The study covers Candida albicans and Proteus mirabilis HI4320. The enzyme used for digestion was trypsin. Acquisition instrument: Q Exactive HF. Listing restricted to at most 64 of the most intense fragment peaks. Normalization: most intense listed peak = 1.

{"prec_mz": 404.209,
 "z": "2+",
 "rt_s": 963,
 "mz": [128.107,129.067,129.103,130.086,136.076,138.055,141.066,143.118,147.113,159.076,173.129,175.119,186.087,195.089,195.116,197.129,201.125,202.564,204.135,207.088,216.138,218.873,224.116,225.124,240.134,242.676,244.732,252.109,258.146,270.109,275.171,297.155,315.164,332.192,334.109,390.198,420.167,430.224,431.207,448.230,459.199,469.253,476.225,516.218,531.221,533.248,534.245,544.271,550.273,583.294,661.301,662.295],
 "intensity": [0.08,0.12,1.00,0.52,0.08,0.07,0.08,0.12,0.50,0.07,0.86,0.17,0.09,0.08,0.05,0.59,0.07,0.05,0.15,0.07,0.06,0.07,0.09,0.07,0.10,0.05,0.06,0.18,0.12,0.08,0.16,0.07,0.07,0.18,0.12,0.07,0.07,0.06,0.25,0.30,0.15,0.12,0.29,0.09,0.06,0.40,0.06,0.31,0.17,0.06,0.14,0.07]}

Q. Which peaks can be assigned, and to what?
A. 129.103 (y1-H2O+) | 130.086 (y1-NH3+) | 147.113 (y1+) | 197.129 (a2+) | 225.124 (b2+) | 258.146 (y2-NH3+) | 275.171 (y2+) | 315.164 (y3-NH3+) | 332.192 (y3+) | 448.230 (a4+) | 459.199 (b4-NH3+) | 469.253 (y4+) | 476.225 (b4+) | 516.218 (b5-NH3+) | 533.248 (b5+) | 583.294 (y5+) | 661.301 (b6+)

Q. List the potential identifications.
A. (pyro)-QLNHGQK
Match confidence: secure, 99%
Could also be: none

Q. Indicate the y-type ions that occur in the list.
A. y1, y2, y3, y4 and y5.

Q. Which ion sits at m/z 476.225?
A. The ion observed at m/z 476.225 is b4+. It represents the first 4 residues (QLNH), charge 1+.

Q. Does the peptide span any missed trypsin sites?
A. The peptide contains none.